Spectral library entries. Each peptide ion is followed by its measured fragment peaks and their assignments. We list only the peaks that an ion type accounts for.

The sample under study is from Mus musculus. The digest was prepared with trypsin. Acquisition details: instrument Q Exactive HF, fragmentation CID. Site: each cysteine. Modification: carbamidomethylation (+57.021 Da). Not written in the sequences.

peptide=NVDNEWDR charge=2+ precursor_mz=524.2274
<peaks>
- 290.147 (5) y2
- 476.225 (17) y3
- 545.201 (6) internal DNEW
- 572.230 (10) b5
- 605.265 (10) y4
- 702.279 (7) y5-NH3
- 719.308 (39) y5
- 817.321 (10) y6-NH3
- 834.338 (100) y6
</peaks>
Estimated probability: 0.99

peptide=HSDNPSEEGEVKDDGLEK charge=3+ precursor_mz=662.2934
<peaks>
- 454.172 (8) b4
- 561.294 (3) y5
- 609.801 (3) y11(2+)
- 620.241 (3) b6-H2O
- 638.249 (3) b6
- 658.299 (3) y6-H2O
- 676.318 (4) y6
- 749.287 (3) b7-H2O
- 767.287 (4) b7
- 798.825 (3) b15(2+)
- 804.418 (8) y7
- 903.479 (7) y8
- 924.411 (7) y17(2+)
- 1082.403 (4) b10
- 1089.548 (7) y10
- 1218.563 (8) y11
- 1984.874 (100) precursor
</peaks>
Estimated probability: 0.99